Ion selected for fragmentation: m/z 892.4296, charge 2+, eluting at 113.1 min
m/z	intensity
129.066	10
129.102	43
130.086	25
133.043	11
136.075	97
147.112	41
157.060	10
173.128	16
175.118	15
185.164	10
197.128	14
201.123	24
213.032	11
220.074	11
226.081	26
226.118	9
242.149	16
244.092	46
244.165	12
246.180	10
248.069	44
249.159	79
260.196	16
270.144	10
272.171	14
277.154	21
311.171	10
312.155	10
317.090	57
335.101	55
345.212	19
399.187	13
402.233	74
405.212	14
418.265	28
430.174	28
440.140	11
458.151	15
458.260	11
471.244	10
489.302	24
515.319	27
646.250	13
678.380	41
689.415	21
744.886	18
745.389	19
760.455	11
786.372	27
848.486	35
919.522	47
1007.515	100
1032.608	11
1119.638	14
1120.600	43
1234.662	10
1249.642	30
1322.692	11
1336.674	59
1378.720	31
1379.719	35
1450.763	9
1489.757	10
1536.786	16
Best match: SC[Carbamidomethyl]SLSEISC[Carbamidomethyl]ASLASALK
Chance of being right: 0.99
Molecular formula: C72H126N20O28S2
Theoretical neutral mass: 1782.8492 Da
Precursor mass error: -2.5 ppm
Share of listed intensity explained: 41%
Backbone bonds with an ion: 12 of 16
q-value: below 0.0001
Precursor neutral mass: 1782.845 Da
Matched peaks: y(1)-H2O = 129.102, y(1)-NH3 = 130.086, Imm-C(cam) = 133.043, y(1) = 147.112, a(2) = 220.074, b(2) = 248.069, y(2) = 260.196, b(3)-H2O = 317.090, b(3) = 335.101, y(4) = 418.265, b(4)-H2O = 430.174, y(5) = 489.302, b(6)-H2O = 646.250, y(7) = 689.415, y(8) = 760.455, y(10) = 1007.515, y(11) = 1120.600, y(12) = 1249.642, y(13) = 1336.674, y(15) = 1536.786

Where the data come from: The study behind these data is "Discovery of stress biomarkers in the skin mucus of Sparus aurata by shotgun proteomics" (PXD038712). Biological source: Sparus aurata. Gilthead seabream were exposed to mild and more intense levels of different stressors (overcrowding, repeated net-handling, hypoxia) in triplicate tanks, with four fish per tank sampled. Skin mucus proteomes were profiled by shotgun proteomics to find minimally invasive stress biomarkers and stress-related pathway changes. Sample details: material: skin mucus; treatment: hypoxia. The proteins underwent trypsin digestion. Run on Q Exactive.